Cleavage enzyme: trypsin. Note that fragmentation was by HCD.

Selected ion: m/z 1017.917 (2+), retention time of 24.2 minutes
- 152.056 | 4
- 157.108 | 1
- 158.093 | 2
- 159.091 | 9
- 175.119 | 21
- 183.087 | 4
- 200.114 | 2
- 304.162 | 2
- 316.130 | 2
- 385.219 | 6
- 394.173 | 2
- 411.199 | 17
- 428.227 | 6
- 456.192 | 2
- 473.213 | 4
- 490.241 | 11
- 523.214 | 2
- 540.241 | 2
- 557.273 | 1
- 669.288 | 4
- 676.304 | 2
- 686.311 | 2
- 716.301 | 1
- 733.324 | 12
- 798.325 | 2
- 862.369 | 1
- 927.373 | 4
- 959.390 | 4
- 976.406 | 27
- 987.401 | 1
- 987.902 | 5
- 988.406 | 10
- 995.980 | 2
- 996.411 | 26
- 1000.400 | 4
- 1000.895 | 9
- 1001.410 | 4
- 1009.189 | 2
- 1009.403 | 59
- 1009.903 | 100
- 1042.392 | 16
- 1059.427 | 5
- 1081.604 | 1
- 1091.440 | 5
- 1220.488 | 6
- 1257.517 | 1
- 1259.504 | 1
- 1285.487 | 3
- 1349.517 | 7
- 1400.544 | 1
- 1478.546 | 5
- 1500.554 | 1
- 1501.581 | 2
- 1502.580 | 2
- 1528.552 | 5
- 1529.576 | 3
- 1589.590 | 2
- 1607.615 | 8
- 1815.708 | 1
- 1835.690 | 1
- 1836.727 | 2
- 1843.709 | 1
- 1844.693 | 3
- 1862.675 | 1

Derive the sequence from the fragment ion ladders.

The precursor appears at m/z 1017.917 with charge 2+; its neutral mass is 2033.819 Da.

Stepping through the y ions from the C-terminus, beginning from water plus a proton (19.018):
y1 175.119: +156.101 = R
y2 304.162: +129.043 = E
y3 490.241: +186.079 = W
y? 676.304: +186.063 = possibly W, or A + D, or E + G
y? 733.324: +57.020 = G
y? 862.369: +129.045 = E
y? 976.406: +114.037 = N
y? 1091.440: +115.034 = D
y? 1220.488: +129.048 = E
y? 1349.517: +129.029 = E
y? 1478.546: +129.029 = E
y? 1835.690: +357.144 = an unread stretch
What is left from the last y ion to MH+: 199.14 = possibly A + K

The b series goes from the N-terminus, and its starting value is a proton (1.007):
b? 200.114: +199.107 = possibly A + Q
b? 428.227: +228.113 = possibly D + L/I, or E + V, or M + P
b? 557.273: +129.046 = E
b? 686.311: +129.038 = E
b? 1059.427: +373.116 = an unread stretch

Reading, N- to C-terminus: [199.107][228.113]EEEEDNEG[186.063]WER (unresolved stretches are given as masses).

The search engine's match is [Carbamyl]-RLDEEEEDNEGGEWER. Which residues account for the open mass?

199.107: [Carbamyl]-R, 199.107 by calculation
228.113: LD, 228.111 by calculation
186.063: GE, 186.064 by calculation
Peptide mass: 2033.820 Da (calculated).

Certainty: very high, 99%
Identified fragments:
y_1-H2O 157.11
y_1-NH3 158.09
imm W 159.09
y_1 175.12
b_1 200.11
y_2 304.16
internal-EW 316.13
b_3-NH3 411.20
b_3 428.23
y_3-NH3 473.21
y_3 490.24
b_4-NH3 540.24
b_4 557.27
b_5-NH3 669.29
y_5 676.30
b_5 686.31
y_6-NH3 716.30
y_6 733.32
b_6-NH3 798.33
y_7 862.37
b_7-NH3 927.37
y_8-NH3 959.39
y_8 976.41
p-NH3++ 1009.40
p-NH3++ 13C 1009.90
b_8-NH3 1042.39
b_8 1059.43
y_9 1091.44
y_10 1220.49
b_10-NH3 1285.49
y_11 1349.52
y_12 1478.55
b_13-NH3 1528.55
y_13-H2O 1589.59
y_13 1607.62
y_15 1835.69
b_15-NH3 1843.71